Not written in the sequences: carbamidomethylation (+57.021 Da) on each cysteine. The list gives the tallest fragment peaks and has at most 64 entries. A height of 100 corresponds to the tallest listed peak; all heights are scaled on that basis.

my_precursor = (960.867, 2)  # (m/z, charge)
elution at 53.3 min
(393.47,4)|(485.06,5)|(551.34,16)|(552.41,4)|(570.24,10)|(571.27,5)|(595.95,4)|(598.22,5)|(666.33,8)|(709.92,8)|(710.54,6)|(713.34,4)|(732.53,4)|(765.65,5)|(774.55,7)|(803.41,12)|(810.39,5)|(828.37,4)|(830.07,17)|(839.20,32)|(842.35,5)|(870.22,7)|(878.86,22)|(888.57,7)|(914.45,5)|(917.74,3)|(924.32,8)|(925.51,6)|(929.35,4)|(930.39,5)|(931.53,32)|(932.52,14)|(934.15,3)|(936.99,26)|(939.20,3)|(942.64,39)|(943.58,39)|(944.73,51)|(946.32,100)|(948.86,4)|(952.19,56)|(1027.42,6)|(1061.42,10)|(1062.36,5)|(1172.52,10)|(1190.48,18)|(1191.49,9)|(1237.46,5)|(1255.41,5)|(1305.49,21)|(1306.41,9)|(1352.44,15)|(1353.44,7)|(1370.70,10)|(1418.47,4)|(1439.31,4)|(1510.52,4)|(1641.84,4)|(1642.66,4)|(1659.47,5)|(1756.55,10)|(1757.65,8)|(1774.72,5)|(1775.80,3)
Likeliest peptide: EDEELDEEEHDSAMDK - 0.99
Modified residues: none; Theoretical neutral mass: 1919.7215 Da; Matched intensity: 45%; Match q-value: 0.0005; Protein match: U3 small nucleolar RNA-associated protein MPP10 (MPP10, P47083); Residues: 256-271; Residues the ladder does not order: E1-D2, S12-K16
Annotation: b4-H2O = 485.06 | y5 = 551.34 | y5 isotope = 552.41 | y10++ = 595.95 | b5-H2O = 598.22 | y6 = 666.33 | y12++ = 709.92 | b6-H2O = 713.34 | y13++ = 774.55 | y7 = 803.41 | y14-H2O++ = 830.07 | y14++ = 839.20 | b7-H2O = 842.35 | b15-H2O++ = 878.86 | y8-H2O = 914.45 | precursor-H2O++ = 952.19 | y9 = 1061.42 | y9 isotope = 1062.36 | y10-H2O = 1172.52 | y10 = 1190.48 | y10 isotope = 1191.49 | b10-H2O = 1237.46 | b10 = 1255.41 | y11 = 1305.49 | y11 isotope = 1306.41 | b11-H2O = 1352.44 | b11-H2O isotope = 1353.44 | b11 = 1370.70 | b13-H2O = 1510.52 | b15-H2O = 1756.55 | b15-H2O isotope = 1757.65

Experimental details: Sample: Saccharomyces cerevisiae. Sample conditions: material: mother cells; treatment: alpha-factor synchronization; time: one cell cycle after G1 release; fraction: fraction 1. The enzyme used for digestion was trypsin. Spectra from LTQ Orbitrap. MS2 resolution: low (0.5 m/z tolerance).